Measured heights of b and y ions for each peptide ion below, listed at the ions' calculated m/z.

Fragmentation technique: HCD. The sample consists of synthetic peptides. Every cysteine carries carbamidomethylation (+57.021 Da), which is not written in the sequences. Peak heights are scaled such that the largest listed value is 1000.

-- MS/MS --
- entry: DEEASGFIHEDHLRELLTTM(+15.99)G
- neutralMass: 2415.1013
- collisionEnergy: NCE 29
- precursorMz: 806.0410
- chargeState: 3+
223.07|470 y2
245.08|1000 b2
324.12|220 y3
374.12|520 b3
425.17|100 y4
445.16|130 b4
532.19|40 b5
538.25|50 y5
784.38|170 y13++
818.87|30 b14++
840.92|70 y14++
883.39|100 b15++
914.46|30 y15++
936.48|40 y8
939.93|200 b16++
942.97|160 y16++
986.48|380 y17++
996.48|210 b17++
1022.00|400 y18++
1047.00|140 b18++
1086.52|280 y19++
1097.52|80 b19++
1186.62|50 y10
1230.49|30 b11
1301.65|30 y11

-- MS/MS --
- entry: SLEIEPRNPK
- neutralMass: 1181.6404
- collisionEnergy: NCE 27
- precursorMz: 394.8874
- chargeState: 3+
201.12|140 b2
244.17|50 y2
306.18|240 y5++
330.17|20 b3
370.71|60 y6++
427.25|230 y7++
491.77|1000 y8++
548.31|110 y9++
611.36|300 y5
740.40|130 y6
853.49|20 y7

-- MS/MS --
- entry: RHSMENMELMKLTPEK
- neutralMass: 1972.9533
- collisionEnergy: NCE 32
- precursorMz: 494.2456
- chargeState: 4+
147.11|853 y1
147.59|179 b2++
187.11|74 y3++
191.10|442 b3++
256.62|116 b4++
276.16|116 y2
294.17|484 b2
321.14|284 b5++
358.22|74 y6++
373.21|1000 y3
378.17|779 b6++
381.20|800 b3
423.74|74 y7++
443.69|263 b7++
474.26|432 y4
480.28|116 y8++
508.21|547 b8++
512.24|316 b4
544.80|105 y9++
564.75|179 b9++
587.34|463 y5
609.96|42 b15+++
610.32|137 y10++
630.27|42 b10++
641.28|253 b5
667.35|232 y11++
715.43|368 y6
731.87|189 y12++
750.86|32 b12++
755.33|400 b6
846.48|284 y7
886.37|105 b7
959.56|116 y8
1015.41|211 b8
1088.60|84 y9
1128.49|84 b9
1259.53|53 b10

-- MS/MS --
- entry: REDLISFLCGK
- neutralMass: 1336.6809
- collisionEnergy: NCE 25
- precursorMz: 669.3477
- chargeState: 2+
147.11|210 y1
204.13|710 y2
286.15|70 b2
364.16|1000 y3
401.18|580 b3
431.23|50 b7++
477.25|330 y4
487.77|90 b8++
514.26|100 b4
567.78|30 b9++
596.29|20 b10++
624.32|90 y5
627.35|440 b5
711.35|410 y6
714.38|240 b6
824.43|70 y7
861.45|470 b7
937.52|340 y8
974.53|800 b8
1052.54|50 y9
1134.56|460 b9
1181.59|20 y10
1191.58|240 b10

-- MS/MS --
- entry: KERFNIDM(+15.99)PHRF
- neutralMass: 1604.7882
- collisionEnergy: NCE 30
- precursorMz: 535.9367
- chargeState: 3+
166.09|60 y1
230.13|30 y3++
278.65|310 y4++
322.19|110 y2
338.18|70 b5++
352.17|160 y5++
394.72|100 b6++
409.68|60 y6++
414.25|20 b3
452.24|490 b7++
459.25|160 y3
466.23|30 y7++
525.76|220 b8++
556.30|1000 y4
561.31|10 b4
674.83|60 y10++
675.36|130 b5
703.33|160 y5
720.86|10 b11++
739.35|120 y11++
788.44|50 b6
818.36|110 y6
903.47|130 b7
1050.50|30 b8

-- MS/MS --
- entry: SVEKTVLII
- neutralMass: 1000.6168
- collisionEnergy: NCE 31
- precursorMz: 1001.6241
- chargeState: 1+
187.11|315 b2
316.15|304 b3
444.25|457 b4
545.29|870 b5
644.36|772 b6
757.45|1000 b7
870.53|717 b8

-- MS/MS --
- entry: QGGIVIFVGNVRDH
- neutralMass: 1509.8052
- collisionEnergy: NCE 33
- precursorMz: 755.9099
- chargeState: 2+
156.08|220 y1
186.09|180 b2
243.11|400 b3
271.10|40 y2
356.19|410 b4
398.71|20 y7++
427.20|70 y3
455.26|210 b5
472.24|50 y8++
526.27|40 y4
528.78|40 y9++
568.35|30 b6
578.32|30 y10++
640.32|80 y5
678.38|90 b13++
697.34|580 y6
715.41|10 b7
796.41|450 y7
943.47|1000 y8
1056.56|750 y9
1155.63|450 y10
1268.71|30 y11
1325.73|40 y12
1355.74|20 b13
1382.75|30 y13

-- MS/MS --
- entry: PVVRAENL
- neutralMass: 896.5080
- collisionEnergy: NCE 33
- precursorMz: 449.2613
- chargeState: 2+
132.10|120 y1
197.13|200 b2
226.65|20 b4++
246.14|40 y2
296.20|10 b3
326.69|90 b6++
383.71|80 b7++
452.30|50 b4
523.34|20 b5
602.33|110 y5
652.38|250 b6
701.39|1000 y6
766.42|360 b7
800.46|740 y7

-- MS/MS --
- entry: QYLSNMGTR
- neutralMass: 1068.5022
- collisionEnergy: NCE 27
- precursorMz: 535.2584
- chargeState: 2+
175.12|180 y1
276.17|40 y2
292.13|150 b2
333.19|260 y3
389.70|100 y7++
405.21|100 b3
464.23|240 y4
578.27|350 y5
606.29|40 b5
665.30|1000 y6
737.33|40 b6
778.39|690 y7
941.45|80 y8

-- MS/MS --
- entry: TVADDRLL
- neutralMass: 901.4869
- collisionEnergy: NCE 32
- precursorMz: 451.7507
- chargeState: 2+
201.12|170 b2
387.19|20 b4
401.29|160 y3
516.31|190 y4
631.34|140 y5
702.38|1000 y6
801.45|40 y7

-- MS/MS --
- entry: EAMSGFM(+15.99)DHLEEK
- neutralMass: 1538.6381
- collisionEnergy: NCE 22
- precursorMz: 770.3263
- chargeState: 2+
147.11|200 y1
201.09|267 b2
276.16|400 y2
332.13|133 b3
405.20|200 y3
419.16|133 b4
518.28|133 y4
561.25|67 y9++
604.77|533 y10++
655.34|133 y5
670.29|1000 y11++
705.81|333 y12++
885.31|67 b8
917.40|133 y7
1022.37|133 b9
1064.47|133 y8
1121.49|467 y9
1135.45|200 b10
1208.53|467 y10
1264.50|333 b11
1339.57|133 y11
1393.54|67 b12

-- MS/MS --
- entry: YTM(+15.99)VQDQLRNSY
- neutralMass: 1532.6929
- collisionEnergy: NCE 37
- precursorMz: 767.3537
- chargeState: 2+
182.08|90 y1
265.12|180 b2
269.11|80 y2
383.16|30 y3
412.15|250 b3
511.22|50 b4
539.26|420 y4
652.34|300 y5
780.40|850 y6
895.43|760 y7
1023.49|1000 y8
1122.55|790 y9
1269.59|60 y10
1370.64|10 y11

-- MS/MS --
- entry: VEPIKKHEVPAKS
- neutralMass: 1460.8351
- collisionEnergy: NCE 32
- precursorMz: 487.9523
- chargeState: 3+
106.05|30 y1
229.12|410 b2
234.14|70 y2
305.18|20 y3
384.21|30 y7++
402.23|240 y4
416.76|80 b7++
501.30|130 y5
512.30|90 y9++
568.84|50 y10++
614.86|20 b11++
617.37|1000 y11++
630.35|20 y6
681.89|40 y12++
767.40|50 y7
832.50|160 b7
895.50|30 y8
1023.59|30 y9